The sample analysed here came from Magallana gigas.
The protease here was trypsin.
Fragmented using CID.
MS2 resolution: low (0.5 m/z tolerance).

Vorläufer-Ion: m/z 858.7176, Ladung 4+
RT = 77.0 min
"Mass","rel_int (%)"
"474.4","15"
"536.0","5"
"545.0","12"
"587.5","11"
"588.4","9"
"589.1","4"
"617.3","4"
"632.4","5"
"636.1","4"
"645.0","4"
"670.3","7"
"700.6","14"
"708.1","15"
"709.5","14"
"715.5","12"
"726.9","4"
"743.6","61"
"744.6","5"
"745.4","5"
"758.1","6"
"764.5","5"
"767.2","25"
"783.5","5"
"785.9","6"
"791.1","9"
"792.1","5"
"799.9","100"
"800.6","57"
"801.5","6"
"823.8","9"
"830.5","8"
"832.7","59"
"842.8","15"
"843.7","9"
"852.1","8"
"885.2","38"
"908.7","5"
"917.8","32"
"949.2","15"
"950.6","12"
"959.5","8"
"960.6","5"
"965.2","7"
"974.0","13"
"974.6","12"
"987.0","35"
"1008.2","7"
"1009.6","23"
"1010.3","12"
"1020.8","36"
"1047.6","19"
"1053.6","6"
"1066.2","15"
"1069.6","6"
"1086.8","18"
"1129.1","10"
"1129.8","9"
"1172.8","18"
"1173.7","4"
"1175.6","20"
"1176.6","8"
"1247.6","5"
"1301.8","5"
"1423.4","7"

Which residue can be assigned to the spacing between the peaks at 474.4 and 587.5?
Spacing 113.1 -> leucine or isoleucine (L/I), residue mass 113.1.

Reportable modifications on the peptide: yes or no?
No, there is none to report.

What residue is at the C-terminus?
Arginine, written R.

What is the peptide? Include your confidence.
ILQDFKSLQDIIAILGMDELSEEDKLTVVR
Est. probability: 0.99
Other candidates: none

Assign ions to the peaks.
474.4 y4 | 545.0 y9++ | 587.5 y5 | 617.3 b5 | 645.0 y11++ | 708.1 b12++ | 709.5 y12++ | 715.5 y6 | 743.6 b13++ | 745.4 b6 | 767.2 y13++ | 799.9 b14++ | 830.5 y7 | 832.7 y14++ or b7 | 852.1 y15-H2O++ | 885.2 b16++ | 917.8 y16++ | 950.6 b17++ | 959.5 y8 | 960.6 y8 isotope | 965.2 y17-H2O++ | 974.0 y17++ | 987.0 b26+++ | 1008.2 b18++ | 1009.6 y18++ | 1020.8 b27+++ | 1066.2 y19++ | 1086.8 b29+++ | 1129.1 b20++ | 1172.8 b21++ | 1175.6 y10 | 1176.6 y10 isotope | 1423.4 b25++

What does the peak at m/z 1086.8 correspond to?
The ion observed at m/z 1086.8 is b29+++. It represents the first 29 residues (ILQDFKSLQDIIAILGMDELSEEDKLTVV), charge 3+.

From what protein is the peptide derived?
ATP synthase subunit beta (A0A8W8M9U1), residues 425 to 454; number of other genes with the same peptide: 2.